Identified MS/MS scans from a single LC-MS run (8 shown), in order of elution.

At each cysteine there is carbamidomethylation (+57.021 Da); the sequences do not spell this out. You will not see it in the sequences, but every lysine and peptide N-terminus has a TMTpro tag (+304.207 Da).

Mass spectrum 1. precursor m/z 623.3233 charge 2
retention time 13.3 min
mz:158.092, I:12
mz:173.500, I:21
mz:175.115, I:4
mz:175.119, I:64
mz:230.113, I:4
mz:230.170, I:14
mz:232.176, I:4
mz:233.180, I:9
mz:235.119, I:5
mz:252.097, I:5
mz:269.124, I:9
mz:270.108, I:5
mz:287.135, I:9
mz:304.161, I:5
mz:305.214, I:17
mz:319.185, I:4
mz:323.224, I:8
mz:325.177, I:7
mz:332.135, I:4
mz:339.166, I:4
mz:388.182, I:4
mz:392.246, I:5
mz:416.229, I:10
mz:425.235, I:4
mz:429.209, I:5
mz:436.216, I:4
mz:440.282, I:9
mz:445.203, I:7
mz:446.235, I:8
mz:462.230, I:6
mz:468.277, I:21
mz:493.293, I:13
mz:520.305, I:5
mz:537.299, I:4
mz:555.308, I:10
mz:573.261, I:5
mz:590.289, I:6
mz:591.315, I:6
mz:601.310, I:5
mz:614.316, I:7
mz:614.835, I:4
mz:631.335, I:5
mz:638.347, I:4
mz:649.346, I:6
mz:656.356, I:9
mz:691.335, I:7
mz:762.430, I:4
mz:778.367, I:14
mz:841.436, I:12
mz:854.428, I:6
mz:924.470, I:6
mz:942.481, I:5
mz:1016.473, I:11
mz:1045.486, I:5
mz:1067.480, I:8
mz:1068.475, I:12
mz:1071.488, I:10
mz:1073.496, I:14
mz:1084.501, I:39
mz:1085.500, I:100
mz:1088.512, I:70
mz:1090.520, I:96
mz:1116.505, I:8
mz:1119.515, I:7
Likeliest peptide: YSTQGTER, probability 99%
Fragment ions: 158.092 y1-NH3 | 175.119 y1 | 287.135 y2-NH3 | 304.161 y2 | 305.214 whole tag | 388.182 y3-NH3 | 440.282 a1 | 445.203 y4-NH3 | 462.230 y4 | 468.277 b1 | 537.299 b2-H2O | 555.308 b2 | 573.261 y5-NH3 | 590.289 y5 | 614.316 prec-H2O²⁺ | 638.347 b3-H2O | 656.356 b3 | 691.335 y6 | 778.367 y7 | 841.436 b5 | 924.470 b6-H2O | 942.481 b6

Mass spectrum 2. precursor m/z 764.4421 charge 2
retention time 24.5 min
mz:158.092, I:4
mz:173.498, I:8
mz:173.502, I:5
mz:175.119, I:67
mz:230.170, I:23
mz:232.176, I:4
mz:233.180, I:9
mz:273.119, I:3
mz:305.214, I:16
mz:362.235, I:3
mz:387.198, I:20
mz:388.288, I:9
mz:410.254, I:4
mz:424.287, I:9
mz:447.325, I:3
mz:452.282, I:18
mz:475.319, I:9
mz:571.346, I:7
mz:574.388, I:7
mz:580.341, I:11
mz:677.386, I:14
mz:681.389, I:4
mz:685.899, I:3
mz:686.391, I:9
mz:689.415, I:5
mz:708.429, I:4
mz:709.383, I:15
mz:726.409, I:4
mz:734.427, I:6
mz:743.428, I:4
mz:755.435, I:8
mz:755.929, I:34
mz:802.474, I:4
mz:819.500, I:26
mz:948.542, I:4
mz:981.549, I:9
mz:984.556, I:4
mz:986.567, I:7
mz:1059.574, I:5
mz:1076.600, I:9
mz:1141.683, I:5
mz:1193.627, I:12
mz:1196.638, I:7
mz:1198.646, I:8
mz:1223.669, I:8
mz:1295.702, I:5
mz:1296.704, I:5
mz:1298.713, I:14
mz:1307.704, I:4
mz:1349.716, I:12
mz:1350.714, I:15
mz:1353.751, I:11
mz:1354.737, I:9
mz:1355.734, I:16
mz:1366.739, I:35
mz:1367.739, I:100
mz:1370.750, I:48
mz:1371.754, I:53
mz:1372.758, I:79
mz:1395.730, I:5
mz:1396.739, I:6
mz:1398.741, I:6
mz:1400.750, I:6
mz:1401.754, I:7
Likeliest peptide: FQEKPDR, probability 98%
Fragment ions: 158.092 y1-NH3 | 175.119 y1 | 273.119 y2-NH3 | 305.214 whole tag | 387.198 y3 | 410.254 y4²⁺ | 424.287 a1 | 452.282 b1 | 571.346 b4²⁺ | 580.341 b2 | 677.386 b6²⁺ | 681.389 a3 | 709.383 b3 | 755.435 prec-H2O²⁺ | 755.929 prec-NH3²⁺ | 802.474 y4-NH3 | 819.500 y4 | 948.542 y5 | 1059.574 y6-NH3 | 1076.600 y6 | 1141.683 b4

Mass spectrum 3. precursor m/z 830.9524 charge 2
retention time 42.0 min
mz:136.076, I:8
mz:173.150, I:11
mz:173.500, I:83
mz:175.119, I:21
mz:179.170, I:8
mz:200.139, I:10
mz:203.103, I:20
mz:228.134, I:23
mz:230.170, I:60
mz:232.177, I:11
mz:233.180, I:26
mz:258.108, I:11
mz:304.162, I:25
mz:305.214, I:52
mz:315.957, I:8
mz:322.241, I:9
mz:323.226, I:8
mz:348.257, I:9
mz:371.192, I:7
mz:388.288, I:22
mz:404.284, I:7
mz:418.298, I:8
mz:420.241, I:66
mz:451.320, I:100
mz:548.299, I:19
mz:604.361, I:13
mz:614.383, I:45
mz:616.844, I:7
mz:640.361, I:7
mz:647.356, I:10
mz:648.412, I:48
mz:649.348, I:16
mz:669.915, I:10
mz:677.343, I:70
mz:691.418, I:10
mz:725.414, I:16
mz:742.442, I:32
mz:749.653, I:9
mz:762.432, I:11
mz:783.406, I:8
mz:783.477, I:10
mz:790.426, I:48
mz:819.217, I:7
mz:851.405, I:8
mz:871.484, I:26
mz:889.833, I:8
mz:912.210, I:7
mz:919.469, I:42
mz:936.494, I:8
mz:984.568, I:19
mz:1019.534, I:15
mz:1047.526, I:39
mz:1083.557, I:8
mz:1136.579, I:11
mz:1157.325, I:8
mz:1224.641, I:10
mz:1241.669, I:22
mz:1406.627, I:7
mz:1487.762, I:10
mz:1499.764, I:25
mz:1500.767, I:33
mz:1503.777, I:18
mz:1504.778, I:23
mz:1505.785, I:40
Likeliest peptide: DQELEQYK, probability 99%
Fragment ions: 136.076 immonium Y | 258.108 internal QE | 305.214 whole tag | 371.192 internal QEL | 420.241 b1 | 451.320 y1 | 548.299 b2 | 614.383 y2 | 649.348 a3 | 677.343 b3 | 725.414 y3-NH3 | 742.442 y3 | 762.432 a4 | 790.426 b4 | 871.484 y4 | 919.469 b5 | 984.568 y5 | 1019.534 a6 | 1047.526 b6 | 1224.641 y7-NH3 | 1241.669 y7

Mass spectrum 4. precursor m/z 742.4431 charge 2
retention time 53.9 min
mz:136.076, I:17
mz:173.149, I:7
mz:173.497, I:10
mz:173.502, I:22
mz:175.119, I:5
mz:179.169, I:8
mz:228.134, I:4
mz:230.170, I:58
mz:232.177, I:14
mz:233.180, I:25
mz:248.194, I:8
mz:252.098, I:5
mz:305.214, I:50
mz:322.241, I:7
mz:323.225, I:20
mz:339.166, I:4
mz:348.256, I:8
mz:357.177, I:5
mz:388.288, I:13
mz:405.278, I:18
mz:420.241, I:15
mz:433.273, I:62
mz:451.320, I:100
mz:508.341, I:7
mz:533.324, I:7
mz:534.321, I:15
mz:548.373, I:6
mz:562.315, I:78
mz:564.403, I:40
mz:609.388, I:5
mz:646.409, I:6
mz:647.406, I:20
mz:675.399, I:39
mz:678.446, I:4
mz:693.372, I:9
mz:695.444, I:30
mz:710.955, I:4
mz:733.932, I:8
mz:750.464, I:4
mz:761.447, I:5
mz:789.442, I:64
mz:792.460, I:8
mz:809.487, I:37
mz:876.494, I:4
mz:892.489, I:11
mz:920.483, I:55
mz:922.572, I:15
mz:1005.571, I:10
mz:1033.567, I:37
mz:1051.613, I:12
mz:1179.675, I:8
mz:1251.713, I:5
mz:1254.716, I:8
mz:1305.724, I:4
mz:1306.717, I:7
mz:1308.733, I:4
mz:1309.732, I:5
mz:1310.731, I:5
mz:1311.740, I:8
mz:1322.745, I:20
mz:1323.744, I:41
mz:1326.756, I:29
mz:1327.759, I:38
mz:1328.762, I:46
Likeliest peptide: QEINMLK, probability 99%
Fragment ions: 228.134 internal IN | 305.214 whole tag | 339.166 internal EIN-H2O | 357.177 internal EIN | 405.278 a1 | 433.273 b1 | 451.320 y1 | 534.321 a2 | 562.315 b2 | 564.403 y2 | 647.406 a3 | 675.399 b3 | 695.444 y3 | 733.932 prec-NH3²⁺ | 761.447 a4 | 789.442 b4 | 792.460 y4-NH3 | 809.487 y4 | 892.489 a5 | 920.483 b5 | 922.572 y5 | 1005.571 a6 | 1033.567 b6 | 1051.613 y6

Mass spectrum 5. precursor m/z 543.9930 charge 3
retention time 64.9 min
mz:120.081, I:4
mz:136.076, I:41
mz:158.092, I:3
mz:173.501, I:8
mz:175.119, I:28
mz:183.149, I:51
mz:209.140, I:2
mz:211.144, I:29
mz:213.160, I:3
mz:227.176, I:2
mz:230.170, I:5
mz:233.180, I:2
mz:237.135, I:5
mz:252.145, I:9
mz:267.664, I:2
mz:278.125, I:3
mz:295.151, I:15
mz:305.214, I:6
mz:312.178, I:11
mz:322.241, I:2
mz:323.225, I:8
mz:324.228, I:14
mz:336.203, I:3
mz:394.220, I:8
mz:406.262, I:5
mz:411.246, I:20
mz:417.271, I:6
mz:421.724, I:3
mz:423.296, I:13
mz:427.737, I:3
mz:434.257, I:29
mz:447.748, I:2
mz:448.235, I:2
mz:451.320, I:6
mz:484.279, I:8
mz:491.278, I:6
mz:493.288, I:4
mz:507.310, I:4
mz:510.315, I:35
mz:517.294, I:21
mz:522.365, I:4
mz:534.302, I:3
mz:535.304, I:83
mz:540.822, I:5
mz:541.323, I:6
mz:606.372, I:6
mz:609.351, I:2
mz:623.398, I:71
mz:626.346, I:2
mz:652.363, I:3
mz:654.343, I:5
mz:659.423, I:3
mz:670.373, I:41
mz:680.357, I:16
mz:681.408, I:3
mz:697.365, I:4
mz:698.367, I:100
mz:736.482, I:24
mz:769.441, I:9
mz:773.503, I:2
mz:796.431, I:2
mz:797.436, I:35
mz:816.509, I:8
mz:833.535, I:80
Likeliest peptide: ETYVPIIVVHR, probability 99%
Fragment ions: 136.076 immonium Y | 158.092 y1-NH3 | 175.119 y1 | 183.149 internal PI-CO | 209.140 internal VH-CO | 211.144 internal PI | 213.160 internal IV | 227.176 internal II | 237.135 internal VH | 295.151 y2-NH3 | 305.214 whole tag | 312.178 y2 | 324.228 internal PII | 336.203 internal VVH | 394.220 y3-NH3 | 406.262 a1 | 411.246 y3 | 417.271 y7²⁺ | 423.296 internal VPII | 434.257 b1 | 493.288 y4-NH3 | 507.310 a2 | 510.315 y4 | 517.294 b2-H2O | 522.365 internal PIIVV | 535.304 b2 | 606.372 y5-NH3 | 623.398 y5 | 659.423 internal PIIVVH | 670.373 a3 | 680.357 b3-H2O | 698.367 b3 | 736.482 y6 | 769.441 a4 | 797.436 b4 | 816.509 y7-NH3 | 833.535 y7

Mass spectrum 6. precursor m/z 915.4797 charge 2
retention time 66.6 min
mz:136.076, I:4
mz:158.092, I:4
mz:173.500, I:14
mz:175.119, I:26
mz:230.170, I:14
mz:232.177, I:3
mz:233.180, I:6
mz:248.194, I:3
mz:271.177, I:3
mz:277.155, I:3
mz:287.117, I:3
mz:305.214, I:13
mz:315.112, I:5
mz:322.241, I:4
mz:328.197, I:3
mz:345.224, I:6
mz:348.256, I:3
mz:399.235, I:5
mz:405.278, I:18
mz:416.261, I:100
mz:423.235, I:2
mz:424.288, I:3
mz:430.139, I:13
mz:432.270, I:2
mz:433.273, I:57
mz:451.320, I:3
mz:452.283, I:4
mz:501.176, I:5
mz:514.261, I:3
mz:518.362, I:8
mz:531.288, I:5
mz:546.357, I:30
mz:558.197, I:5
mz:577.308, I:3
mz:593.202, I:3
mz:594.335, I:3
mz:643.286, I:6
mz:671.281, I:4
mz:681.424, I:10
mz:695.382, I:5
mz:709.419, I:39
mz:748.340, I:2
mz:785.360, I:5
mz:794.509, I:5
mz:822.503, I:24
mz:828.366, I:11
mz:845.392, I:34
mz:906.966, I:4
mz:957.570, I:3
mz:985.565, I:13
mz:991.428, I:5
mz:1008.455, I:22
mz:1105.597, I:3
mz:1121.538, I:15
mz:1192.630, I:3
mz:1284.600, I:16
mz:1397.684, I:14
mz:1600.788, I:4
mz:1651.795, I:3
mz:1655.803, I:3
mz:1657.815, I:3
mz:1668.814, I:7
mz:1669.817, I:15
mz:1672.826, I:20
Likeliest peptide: QLYIYPGCDAGIR, probability 99%
Fragment ions: 136.076 immonium Y | 158.092 y1-NH3 | 175.119 y1 | 271.177 y2-NH3 | 277.155 internal LY | 305.214 whole tag | 315.112 internal PGC | 328.197 y3-NH3 | 345.224 y3 | 399.235 y4-NH3 | 405.278 a1 | 416.261 y4 | 430.139 internal PGCD | 433.273 b1 | 501.176 internal PGCDA | 514.261 y5-NH3 | 518.362 a2 | 531.288 y5 | 546.357 b2 | 558.197 internal PGCDAG | 681.424 a3 | 709.419 b3 | 748.340 y7 | 794.509 a4 | 822.503 b4 | 828.366 y8-NH3 | 845.392 y8 | 906.966 prec-NH3²⁺ | 957.570 a5 | 985.565 b5 | 991.428 y9-NH3 | 1008.455 y9 | 1121.538 y10 | 1284.600 y11 | 1397.684 y12
Probable second peptide in the scan: FSVSPALETPGPPAR, 2+, precursor 915.51. Ions: 594.335 y6 | 695.382 y7 | 1105.597 y11 | 1192.630 y12

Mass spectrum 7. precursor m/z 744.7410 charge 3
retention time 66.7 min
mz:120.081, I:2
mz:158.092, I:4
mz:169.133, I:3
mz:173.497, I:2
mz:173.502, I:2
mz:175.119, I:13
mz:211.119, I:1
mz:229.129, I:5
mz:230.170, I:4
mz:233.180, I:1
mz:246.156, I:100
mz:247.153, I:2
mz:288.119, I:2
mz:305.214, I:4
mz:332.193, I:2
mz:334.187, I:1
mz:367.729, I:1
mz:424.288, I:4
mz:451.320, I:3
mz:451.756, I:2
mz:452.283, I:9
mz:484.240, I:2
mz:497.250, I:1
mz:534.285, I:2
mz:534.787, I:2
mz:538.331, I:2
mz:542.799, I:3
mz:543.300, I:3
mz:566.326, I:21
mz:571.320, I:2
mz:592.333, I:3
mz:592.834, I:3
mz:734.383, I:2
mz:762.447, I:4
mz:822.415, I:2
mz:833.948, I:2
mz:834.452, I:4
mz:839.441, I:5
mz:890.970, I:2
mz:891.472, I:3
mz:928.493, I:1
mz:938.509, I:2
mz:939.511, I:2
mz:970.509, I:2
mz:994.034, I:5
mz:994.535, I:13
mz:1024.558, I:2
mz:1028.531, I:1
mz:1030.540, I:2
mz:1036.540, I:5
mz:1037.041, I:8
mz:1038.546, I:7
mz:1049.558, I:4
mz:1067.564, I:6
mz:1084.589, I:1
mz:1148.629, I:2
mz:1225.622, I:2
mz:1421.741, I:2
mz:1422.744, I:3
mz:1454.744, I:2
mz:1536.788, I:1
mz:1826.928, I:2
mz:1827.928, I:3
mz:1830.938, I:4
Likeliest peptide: FNPVTGEVPPRYPLDAR, probability 99%
Fragment ions: 120.081 immonium F | 158.092 y1-NH3 | 175.119 y1 | 229.129 y2-NH3 | 246.156 y2 | 288.119 internal TGE | 305.214 whole tag | 424.288 a1 | 452.283 b1 | 484.240 internal PVTGE | 534.285 y9-NH3²⁺ | 534.787 y9-NH3²⁺ M+1 | 538.331 a2 | 542.799 y9²⁺ | 543.300 y9²⁺ M+1 | 566.326 b2 | 571.320 y5 | 592.333 y10²⁺ | 592.834 y10²⁺ M+1 | 734.383 y6 | 762.447 b4 | 833.948 y15²⁺ | 890.970 y16²⁺ | 891.472 y16²⁺ M+1 | 970.509 y8-NH3 | 994.034 b15²⁺ | 1049.558 b7 | 1067.564 y9-NH3 | 1084.589 y9 | 1148.629 b8

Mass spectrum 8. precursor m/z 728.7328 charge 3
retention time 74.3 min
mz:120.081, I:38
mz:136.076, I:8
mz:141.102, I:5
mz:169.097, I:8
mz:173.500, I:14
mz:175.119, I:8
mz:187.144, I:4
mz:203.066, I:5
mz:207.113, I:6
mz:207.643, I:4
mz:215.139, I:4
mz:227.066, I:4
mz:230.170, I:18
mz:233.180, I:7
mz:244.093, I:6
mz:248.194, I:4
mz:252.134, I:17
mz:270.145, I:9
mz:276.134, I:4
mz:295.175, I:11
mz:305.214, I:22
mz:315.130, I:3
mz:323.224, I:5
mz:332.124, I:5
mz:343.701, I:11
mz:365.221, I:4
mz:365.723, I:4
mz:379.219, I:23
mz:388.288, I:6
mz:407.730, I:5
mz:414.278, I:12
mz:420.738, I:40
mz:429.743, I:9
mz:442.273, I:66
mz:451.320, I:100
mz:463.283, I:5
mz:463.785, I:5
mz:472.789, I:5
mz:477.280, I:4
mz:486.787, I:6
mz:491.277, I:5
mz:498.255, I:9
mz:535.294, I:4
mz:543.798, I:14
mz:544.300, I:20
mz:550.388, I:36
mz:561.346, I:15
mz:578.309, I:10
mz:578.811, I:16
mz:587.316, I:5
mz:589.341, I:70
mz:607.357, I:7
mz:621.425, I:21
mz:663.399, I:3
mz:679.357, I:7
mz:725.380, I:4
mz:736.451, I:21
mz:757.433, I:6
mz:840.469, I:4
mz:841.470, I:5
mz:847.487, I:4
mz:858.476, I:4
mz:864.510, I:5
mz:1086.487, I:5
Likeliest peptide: HFPATIDSFQDAVK, probability 99%
Fragment ions: 120.081 immonium F | 141.102 internal PA-CO | 169.097 internal PA | 187.144 internal TI-CO | 203.066 internal DS | 215.139 internal TI | 244.093 internal QD | 252.134 internal PAT-H2O | 270.145 internal PAT | 276.134 internal FQ | 295.175 b2²⁺ | 305.214 whole tag | 315.130 internal QDA | 343.701 b3²⁺ | 379.219 b4²⁺ | 414.278 a1 | 420.738 b5-H2O²⁺ | 429.743 b5²⁺ | 442.273 b1 | 451.320 y1 | 477.280 b6-H2O²⁺ | 498.255 internal PATID | 543.798 b7²⁺ | 550.388 y2 | 561.346 a2 | 578.309 b8-H2O²⁺ | 587.316 b8²⁺ | 589.341 b2 | 621.425 y3 | 736.451 y4 | 757.433 b4 | 840.469 b5-H2O | 847.487 y5-NH3 | 858.476 b5 | 864.510 y5

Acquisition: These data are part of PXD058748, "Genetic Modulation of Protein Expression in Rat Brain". This sample is of Rattus norvegicus origin. For digestion, trypsin was used. Spectra from Orbitrap Fusion, fragmentation method HCD.